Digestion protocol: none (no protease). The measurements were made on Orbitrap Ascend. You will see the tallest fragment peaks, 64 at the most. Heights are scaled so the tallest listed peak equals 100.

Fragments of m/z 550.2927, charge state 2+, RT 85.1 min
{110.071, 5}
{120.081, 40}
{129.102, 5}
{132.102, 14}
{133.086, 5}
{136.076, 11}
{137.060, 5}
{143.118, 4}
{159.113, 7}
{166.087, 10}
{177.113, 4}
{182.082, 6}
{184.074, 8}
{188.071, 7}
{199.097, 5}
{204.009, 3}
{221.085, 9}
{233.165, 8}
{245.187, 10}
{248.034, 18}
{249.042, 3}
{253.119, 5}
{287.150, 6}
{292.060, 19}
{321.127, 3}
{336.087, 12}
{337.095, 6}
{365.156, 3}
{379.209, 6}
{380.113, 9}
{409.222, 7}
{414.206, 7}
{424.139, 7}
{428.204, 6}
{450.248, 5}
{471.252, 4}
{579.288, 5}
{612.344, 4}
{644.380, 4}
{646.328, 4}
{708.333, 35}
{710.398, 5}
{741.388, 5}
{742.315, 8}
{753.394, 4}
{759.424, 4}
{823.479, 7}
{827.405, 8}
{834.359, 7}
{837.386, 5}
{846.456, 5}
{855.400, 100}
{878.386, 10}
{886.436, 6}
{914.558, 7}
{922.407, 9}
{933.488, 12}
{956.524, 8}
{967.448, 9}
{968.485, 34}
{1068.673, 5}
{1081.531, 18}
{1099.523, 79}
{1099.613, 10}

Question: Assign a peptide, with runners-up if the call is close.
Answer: IQHAEEFLI
Assignment confidence: almost certain, 99%
Competing matches: n/a

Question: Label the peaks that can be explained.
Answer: 110.071 -> Imm-H, 120.081 -> Imm-F, 132.102 -> y1, 245.187 -> y2, 379.209 -> b3, 428.204 -> b7^2+, 450.248 -> b4, 579.288 -> b5, 708.333 -> b6, 827.405 -> a7, 837.386 -> b7-H2O, 855.400 -> b7, 968.485 -> b8

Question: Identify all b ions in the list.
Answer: b3, b4, b5, b6, b7 and b8.

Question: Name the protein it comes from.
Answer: H/ACA ribonucleoprotein complex subunit DKC1 (DKC1, O60832), residues 30 to 38.

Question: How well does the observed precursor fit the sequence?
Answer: That is an error of -0.1 ppm, since the calculated m/z is 550.2928.